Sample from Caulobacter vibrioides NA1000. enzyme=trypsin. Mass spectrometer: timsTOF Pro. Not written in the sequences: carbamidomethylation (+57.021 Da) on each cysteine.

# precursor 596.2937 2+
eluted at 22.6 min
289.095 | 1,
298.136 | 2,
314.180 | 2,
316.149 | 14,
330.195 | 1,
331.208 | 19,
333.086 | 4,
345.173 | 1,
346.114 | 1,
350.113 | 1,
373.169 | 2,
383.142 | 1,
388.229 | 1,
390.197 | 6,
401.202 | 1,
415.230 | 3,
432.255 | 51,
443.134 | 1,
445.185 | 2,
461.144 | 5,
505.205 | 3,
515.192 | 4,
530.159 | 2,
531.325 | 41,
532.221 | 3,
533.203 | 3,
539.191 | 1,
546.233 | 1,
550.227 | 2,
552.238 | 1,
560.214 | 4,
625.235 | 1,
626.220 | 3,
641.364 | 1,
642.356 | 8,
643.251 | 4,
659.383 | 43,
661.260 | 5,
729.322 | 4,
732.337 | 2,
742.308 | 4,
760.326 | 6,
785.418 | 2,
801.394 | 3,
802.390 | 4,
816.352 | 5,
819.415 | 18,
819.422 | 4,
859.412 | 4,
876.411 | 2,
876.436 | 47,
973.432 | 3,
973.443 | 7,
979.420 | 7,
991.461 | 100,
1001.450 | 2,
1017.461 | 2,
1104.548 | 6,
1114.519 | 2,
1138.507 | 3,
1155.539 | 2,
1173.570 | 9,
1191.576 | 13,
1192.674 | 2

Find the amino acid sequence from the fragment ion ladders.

Converting the precursor at m/z 596.2937 (2+) to neutral mass gives 1190.573 Da.

We read the y series from the C-terminus, starting from water plus a proton (19.018):
y ion 331.208: +312.190 = tentatively R + R
y ion 432.255: +101.047 = T
y ion 531.325: +99.070 = V
y ion 659.383: +128.058 = Q
y ion 819.415: +160.032 = C(+57.02)
y ion 876.436: +57.021 = G
y ion 991.461: +115.025 = D
y ion 1104.548: +113.087 = L/I
The last y ion falls 87.03 short of MH+, which corresponds to S

Take a proton (1.007) as the start and read the b series from the N-terminus:
b ion 316.149: +315.142 = a gap that fits E + W (order open)
b ion 373.169: +57.020 = G
b ion 533.203: +160.034 = C(+57.02)
b ion 661.260: +128.057 = Q
b ion 760.326: +99.066 = V
b ion 1017.461: +257.135 = a gap that fits A + W, or E + K, or R + T (order open)
MH+ - H2O - last b ion: 156.11 = R

Across the two ladders, b 1017.461 to the complement of y 331.208: 156.08 = a gap that fits R, or G + V (order open)

Combined: SLDGCQVT[gap 156.08]R. These steps give only the mass of each gap. Mass does not tell L from I, so L stands for either.

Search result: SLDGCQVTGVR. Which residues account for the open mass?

The gap of 156.08 is GV, calculated 156.090.
The whole peptide comes to 1190.571 Da, against 1190.573 measured.

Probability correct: 99%
Explained peaks: 289.095 = CQ internal, 298.136 = b3-18, 314.180 = y3-17, 316.149 = b3, 330.195 = y6^2+, 331.208 = y3, 333.086 = DGC internal, 373.169 = b4, 401.202 = y7-18^2+, 415.230 = y4-17, 432.255 = y4, 445.185 = GCQV internal, 461.144 = DGCQ internal, 505.205 = a5, 515.192 = b5-18, 531.325 = y5, 533.203 = b5, 642.356 = y6-17, 643.251 = b6-18, 659.383 = y6, 661.260 = b6, 732.337 = a7, 760.326 = b7, 802.390 = y7-17, 819.415 = y7, 859.412 = y8-17, 876.436 = y8, 973.443 = y9-18, 991.461 = y9, 1017.461 = b10, 1104.548 = y10, 1191.576 = prec